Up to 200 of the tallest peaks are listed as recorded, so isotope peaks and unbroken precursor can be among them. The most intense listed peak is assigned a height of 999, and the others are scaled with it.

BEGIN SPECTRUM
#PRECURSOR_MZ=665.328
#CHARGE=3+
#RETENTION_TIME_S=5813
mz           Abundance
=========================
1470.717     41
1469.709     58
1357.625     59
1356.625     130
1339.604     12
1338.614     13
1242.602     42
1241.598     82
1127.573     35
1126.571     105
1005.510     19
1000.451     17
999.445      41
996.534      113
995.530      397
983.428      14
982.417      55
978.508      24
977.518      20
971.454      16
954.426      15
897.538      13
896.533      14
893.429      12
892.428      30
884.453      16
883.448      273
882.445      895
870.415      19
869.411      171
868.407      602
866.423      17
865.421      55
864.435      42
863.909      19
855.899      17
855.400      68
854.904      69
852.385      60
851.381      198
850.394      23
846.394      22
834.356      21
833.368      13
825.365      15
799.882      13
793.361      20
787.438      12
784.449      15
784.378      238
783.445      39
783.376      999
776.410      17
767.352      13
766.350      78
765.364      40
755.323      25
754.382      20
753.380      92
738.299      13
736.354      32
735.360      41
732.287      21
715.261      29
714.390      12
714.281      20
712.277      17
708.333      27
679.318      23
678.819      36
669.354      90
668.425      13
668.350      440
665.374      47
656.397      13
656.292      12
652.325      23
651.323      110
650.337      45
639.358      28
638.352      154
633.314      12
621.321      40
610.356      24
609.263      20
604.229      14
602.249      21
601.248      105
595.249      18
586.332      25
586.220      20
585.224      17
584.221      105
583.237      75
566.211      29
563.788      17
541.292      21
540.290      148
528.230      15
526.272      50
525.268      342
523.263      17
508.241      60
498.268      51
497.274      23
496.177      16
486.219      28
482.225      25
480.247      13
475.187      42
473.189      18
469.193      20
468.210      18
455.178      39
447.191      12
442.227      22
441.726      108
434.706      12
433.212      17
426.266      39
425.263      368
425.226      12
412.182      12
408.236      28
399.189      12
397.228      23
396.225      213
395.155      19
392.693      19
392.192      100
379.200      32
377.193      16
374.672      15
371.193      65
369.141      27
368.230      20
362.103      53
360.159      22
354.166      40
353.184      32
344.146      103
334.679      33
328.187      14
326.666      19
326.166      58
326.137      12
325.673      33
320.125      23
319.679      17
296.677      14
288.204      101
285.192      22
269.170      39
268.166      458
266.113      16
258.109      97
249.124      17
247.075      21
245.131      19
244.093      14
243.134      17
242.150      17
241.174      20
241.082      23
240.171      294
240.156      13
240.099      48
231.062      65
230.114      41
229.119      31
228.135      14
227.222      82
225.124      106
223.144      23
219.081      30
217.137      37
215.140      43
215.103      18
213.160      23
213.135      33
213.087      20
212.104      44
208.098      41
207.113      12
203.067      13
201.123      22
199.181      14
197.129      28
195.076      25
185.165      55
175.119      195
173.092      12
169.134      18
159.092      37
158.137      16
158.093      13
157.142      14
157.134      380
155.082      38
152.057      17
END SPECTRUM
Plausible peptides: {"[Delta:H(2)C(2)]-LQQELDDMLVDQDHLR": 0.90}
Modifications: an acetaldehyde adduct on the N-terminus
Share of listed intensity explained: 82%
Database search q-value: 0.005
Protein: Myosin-9 isoform X1 (myh9b, A0AC58J082)
Neutral mass: 1992.962 Da
Order not shown by the fragments: L1-Q2
Annotation:
158.093  y1-NH3
175.119  y1
185.165  LV-CO internal
201.123  LD-CO internal
203.067  DD-CO internal
213.135  y3++
213.160  LV internal
215.103  VD internal
215.140  EL-CO internal
217.137  ML-CO internal
219.081  DM-CO internal
225.124  EL-H2O internal
229.119  LD internal
230.114  QE-CO internal
231.062  DD internal
240.099  QE-H2O internal
240.171  a2
241.174  a2 isotope
243.134  EL internal
244.093  DQ internal
245.131  ML internal
247.075  DM internal
258.109  QE internal
268.166  b2
269.170  b2 isotope
288.204  y2
325.673  y5-H2O++
326.166  y5-NH3++
326.666  y5-NH3++ isotope
328.187  LVD internal
334.679  y5++
344.146  LDD internal
353.184  QEL-H2O internal
360.159  DML internal
362.103  DDM internal
368.230  a3
371.193  QEL internal
379.200  b3-NH3
392.192  y6++
392.693  y6++ isotope
396.225  b3
397.228  b3 isotope
408.236  y3-NH3
425.263  y3
426.266  y3 isotope
433.212  y7-NH3++
441.726  y7++
442.227  y7++ isotope
473.189  ELDD internal
475.187  LDDM internal
486.219  QELD internal
496.177  DQDH internal
497.274  a4
498.268  y8++
508.241  b4-NH3
523.263  y4-NH3
525.268  b4
526.272  b4 isotope
540.290  y4
541.292  y4 isotope
563.788  y9++
610.356  a5
621.321  b5-NH3
638.352  b5
639.358  b5 isotope
650.337  y5-H2O
651.323  y5-NH3
652.325  y5-NH3 isotope
668.350  y5
669.354  y5 isotope
678.819  y11++
679.318  y11++ isotope
735.360  y12++
736.354  b6-NH3
753.380  b6
754.382  b6 isotope
765.364  y6-H2O
766.350  y6-NH3
767.352  y6-NH3 isotope
783.376  y6
784.378  y6 isotope
799.882  y13++
850.394  b7-H2O
851.381  b7-NH3
852.385  b7-NH3 isotope
854.904  y14-H2O++
855.400  y14-H2O++ isotope
855.899  y14-H2O++ 2nd isotope
863.909  y14++
864.435  y7-H2O
865.421  y7-NH3
866.423  y7-NH3 isotope
868.407  b7
869.411  b7 isotope
870.415  b7 2nd isotope
882.445  y7
883.448  y7 isotope
884.453  y7 2nd isotope
971.454  a8
977.518  y8-H2O
978.508  y8-NH3
982.417  b8-NH3
983.428  b8-NH3 isotope
995.530  y8
996.534  y8 isotope
999.445  b8
1000.451  b8 isotope
1126.571  y9
1127.573  y9 isotope
1241.598  y10
1242.602  y10 isotope
1338.614  y11-H2O
1356.625  y11
1357.625  y11 isotope
1469.709  y12
1470.717  y12 isotope

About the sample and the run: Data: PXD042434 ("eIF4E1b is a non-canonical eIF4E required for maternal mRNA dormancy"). The origin of the sample is Danio rerio. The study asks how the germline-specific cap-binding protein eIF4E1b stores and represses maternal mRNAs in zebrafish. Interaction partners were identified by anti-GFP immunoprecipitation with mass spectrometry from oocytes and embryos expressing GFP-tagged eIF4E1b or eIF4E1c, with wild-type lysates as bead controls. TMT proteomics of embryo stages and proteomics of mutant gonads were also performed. The digestion used trypsin. Note that fragmentation was by HCD.